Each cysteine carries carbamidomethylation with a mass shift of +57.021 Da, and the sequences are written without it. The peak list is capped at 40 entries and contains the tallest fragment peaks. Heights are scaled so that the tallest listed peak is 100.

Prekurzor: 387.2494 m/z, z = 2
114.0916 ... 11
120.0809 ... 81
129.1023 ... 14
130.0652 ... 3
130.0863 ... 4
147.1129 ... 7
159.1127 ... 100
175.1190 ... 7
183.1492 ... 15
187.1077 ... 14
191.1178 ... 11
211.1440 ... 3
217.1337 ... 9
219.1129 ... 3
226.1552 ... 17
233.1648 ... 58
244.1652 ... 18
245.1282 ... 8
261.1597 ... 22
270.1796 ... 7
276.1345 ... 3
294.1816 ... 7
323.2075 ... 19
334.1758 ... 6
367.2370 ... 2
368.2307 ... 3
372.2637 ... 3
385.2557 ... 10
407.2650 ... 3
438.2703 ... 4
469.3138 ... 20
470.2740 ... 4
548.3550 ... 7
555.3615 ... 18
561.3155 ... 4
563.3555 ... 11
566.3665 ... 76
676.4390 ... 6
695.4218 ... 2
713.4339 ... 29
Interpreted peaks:
147.1129 → y1 +K
294.1816 → y2 +F
407.2650 → y3 +L
563.3555 → y5 +GV
676.4390 → y6 +I
211.1440 → b2 +PI
367.2370 → b4 +GV
129.1023 → y1-H2O
130.0863 → y1-NH3
183.1492 → a2
270.1796 → int(IGV)
120.0809 → imm F
Top hit: PIGVLFK (75%)

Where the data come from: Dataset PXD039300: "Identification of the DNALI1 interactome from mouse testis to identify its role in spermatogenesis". Species of origin: Mus musculus. The proteins underwent trypsin digestion. Fragment m/z values are singly charged equivalents where a charge could be assigned, and as recorded otherwise.